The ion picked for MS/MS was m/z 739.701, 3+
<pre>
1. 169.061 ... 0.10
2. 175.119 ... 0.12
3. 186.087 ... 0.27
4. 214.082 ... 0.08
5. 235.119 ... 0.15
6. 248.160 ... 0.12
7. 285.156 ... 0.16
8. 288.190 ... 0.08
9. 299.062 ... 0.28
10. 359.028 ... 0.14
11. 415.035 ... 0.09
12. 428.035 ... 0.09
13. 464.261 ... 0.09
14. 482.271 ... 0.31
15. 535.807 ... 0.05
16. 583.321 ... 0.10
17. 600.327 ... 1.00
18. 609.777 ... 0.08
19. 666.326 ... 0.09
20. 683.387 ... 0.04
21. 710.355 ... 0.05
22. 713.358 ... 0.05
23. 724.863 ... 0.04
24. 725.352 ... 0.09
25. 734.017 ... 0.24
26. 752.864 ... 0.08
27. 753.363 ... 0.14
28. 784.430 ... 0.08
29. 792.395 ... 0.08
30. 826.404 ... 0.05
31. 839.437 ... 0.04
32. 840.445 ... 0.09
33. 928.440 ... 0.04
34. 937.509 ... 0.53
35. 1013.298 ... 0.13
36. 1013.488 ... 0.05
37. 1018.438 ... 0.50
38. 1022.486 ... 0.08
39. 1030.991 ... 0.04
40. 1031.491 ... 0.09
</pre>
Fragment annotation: {"y1 +R": 175.119, "y8++": 535.807, "y9++ +E": 600.327, "y17++": 1030.991, "b9": 1018.438, "y15-NH3++": 928.440, "y17-NH3++": 1022.486, "parent-NH3+++": 734.017, "y17++ isotope": 1031.491}
First choice: RMGEAWTADEREQQLIQR (60%); something unlisted (40%)
Neutral mass: 2216.081 Da

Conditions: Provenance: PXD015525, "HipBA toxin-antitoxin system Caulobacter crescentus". The sample was taken from Caulobacter vibrioides NA1000. The sample: strain: NA1000; material: cells; genotype: wild type; time: exponential phase; medium: PYE; extract: SCX fraction, IMAC phosphopeptide enrichment. Proteins were cut into peptides with trypsin. Instrument: Q Exactive, HCD.